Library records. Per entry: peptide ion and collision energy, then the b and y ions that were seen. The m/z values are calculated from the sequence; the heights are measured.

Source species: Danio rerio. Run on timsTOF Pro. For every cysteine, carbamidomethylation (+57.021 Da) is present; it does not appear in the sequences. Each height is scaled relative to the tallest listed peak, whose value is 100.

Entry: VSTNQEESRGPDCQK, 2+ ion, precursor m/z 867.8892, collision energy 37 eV
275.171; 55% y2
435.202; 56% y3
530.257; 100% b5
647.282; 12% y5
659.299; 44% b6
704.303; 71% y6
788.342; 14% b7
860.404; 74% y7
947.436; 18% y8
1076.479; 14% y9

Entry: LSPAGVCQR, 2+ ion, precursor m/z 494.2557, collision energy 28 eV
303.178; 34% y2
369.213; 27% b4
463.208; 49% y3
562.277; 55% y4
619.298; 57% y5
690.335; 100% y6
787.388; 48% y7
874.420; 32% y8

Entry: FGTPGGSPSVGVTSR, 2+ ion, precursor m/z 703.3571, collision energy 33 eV
306.145; 60% b3
363.199; 59% y3
460.219; 64% b5
462.267; 32% y4
519.289; 29% y5
604.273; 24% b7
618.357; 52% y6
705.389; 37% y7
802.442; 100% y8
887.426; 10% b10
889.474; 36% y9
946.495; 46% y10
1003.517; 41% y11
1043.516; 30% b12
1100.569; 25% y12
1258.639; 15% y14